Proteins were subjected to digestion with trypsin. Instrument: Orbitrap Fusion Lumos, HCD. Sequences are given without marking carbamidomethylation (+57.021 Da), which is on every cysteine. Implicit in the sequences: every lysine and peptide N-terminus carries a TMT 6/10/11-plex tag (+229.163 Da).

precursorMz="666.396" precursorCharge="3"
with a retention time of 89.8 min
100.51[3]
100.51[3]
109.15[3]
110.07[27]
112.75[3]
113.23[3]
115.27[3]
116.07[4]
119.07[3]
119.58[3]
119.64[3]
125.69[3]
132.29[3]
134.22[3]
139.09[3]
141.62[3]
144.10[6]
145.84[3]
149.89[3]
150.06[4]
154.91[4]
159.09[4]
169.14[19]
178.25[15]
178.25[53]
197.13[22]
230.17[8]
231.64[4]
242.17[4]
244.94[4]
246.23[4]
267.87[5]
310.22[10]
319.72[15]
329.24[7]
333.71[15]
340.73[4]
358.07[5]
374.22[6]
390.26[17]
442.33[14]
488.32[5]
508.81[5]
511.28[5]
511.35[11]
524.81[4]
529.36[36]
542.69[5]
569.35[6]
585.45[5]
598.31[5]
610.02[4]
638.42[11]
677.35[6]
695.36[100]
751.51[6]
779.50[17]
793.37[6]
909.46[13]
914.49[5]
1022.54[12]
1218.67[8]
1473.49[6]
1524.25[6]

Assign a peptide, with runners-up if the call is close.
VLSHLPVIVDPSHAAGR (high)

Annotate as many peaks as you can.
H immonium 110.07
internal PV-CO 169.14
internal PV 197.13
intact tag 230.17
internal LPV 310.22
b1 329.24
b4++ 333.71
y4 374.22
b5++ 390.26
b2 442.33
b7++ 488.32
y5 511.28
b3-H2O 511.35
b3 529.36
y6 598.31
y7-H2O 677.35
y7 695.36
a5 751.51
b5 779.50
y8-NH3 793.37
y9 909.46
y10 1022.54
y12 1218.67

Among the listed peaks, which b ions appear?
b1, b2, b3, b4, b5 and b7.

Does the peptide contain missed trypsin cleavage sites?
No, none.